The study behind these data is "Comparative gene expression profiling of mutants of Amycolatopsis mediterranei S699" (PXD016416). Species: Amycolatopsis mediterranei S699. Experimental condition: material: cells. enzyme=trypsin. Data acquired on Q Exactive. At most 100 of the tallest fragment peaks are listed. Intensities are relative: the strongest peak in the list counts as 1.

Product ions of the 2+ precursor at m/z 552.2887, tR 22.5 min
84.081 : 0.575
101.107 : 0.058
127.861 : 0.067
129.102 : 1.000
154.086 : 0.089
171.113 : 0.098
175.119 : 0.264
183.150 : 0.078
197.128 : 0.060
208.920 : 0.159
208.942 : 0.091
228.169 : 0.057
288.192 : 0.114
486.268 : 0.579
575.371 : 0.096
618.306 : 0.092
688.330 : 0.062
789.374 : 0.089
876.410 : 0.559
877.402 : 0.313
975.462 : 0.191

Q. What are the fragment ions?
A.
175.119: y1+
486.268: y4+
688.330: y6+
789.374: y7+
876.410: y8+
975.462: y9+
228.169: b2+
618.306: b6+
101.107: a1+
197.128: internal-PV
84.081: K-NH3 immonium

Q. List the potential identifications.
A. KVSTSDPVDR (99%)

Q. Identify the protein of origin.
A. biotin carboxylase (RAM_21220, A0A9R0NY31), residues 1514 to 1523.